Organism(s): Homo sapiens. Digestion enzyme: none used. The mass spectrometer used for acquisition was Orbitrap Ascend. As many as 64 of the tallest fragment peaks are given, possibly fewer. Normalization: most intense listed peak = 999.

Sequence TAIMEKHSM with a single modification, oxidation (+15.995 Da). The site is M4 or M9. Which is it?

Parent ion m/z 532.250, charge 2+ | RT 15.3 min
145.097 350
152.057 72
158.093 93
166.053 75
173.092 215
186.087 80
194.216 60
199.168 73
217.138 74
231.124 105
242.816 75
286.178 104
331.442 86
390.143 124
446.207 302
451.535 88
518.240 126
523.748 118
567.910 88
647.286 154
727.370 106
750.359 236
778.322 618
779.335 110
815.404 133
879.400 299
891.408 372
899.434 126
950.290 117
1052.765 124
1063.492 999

M9 fits y3 at 390.143, y4 at 518.240 and y5 at 647.286; the alternative, M4, fails to. Modification site M9, peptide TAIMEKHSM(ox).

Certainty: 99%
Peak labels:
145.097	a2
166.053	y1
173.092	b2
286.178	b3
390.143	y3
446.207	y7++
518.240	y4
647.286	y5
778.322	y6
891.408	y7
1063.492	parent